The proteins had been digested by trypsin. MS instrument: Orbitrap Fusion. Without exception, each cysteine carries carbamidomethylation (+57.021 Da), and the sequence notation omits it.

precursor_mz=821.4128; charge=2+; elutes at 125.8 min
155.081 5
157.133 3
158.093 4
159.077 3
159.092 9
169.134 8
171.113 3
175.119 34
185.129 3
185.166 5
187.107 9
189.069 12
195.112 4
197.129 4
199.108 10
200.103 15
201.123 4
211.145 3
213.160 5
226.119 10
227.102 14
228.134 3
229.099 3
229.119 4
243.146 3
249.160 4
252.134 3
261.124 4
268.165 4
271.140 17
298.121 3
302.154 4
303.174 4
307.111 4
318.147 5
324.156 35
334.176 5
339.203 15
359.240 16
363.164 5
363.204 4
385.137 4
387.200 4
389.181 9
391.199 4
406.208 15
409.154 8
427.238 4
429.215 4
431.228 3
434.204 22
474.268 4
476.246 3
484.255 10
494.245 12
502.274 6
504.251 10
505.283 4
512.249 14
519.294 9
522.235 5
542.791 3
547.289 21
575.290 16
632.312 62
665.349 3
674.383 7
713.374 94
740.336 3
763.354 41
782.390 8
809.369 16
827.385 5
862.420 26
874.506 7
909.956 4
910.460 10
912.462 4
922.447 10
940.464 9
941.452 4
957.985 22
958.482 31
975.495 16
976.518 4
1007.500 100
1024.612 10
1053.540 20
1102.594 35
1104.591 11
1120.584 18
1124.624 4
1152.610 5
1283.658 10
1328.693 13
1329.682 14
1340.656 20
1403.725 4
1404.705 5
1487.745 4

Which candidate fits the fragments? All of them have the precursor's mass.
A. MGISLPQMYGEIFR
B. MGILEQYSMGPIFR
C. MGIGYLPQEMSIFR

The answer is C.

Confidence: 99%
What each peak is:
- 158.093: y1-NH3
- 175.119: y1
- 189.069: b2
- 228.134: internal GIG
- 302.154: b3
- 334.176: internal IGY
- 339.203: internal LPQ
- 391.199: internal GIGY
- 431.228: internal GYLP
- 494.245: a5
- 504.251: y8(2+)
- 505.283: y4-NH3
- 522.235: b5
- 782.390: y6
- 910.460: y7
- 1007.500: y8
- 1120.584: y9
- 1283.658: y10
- 1340.656: y11
Probable co-eluting peptide: AGAAYIPPGPYPMSILVMGGSQGAR, charge 3, m/z 821.08; its peaks: b3 200.103, b4 271.140, b5 434.204, b6 547.289, y6 575.290, y7 632.312, y8 763.354, y9 862.420, y14 1403.725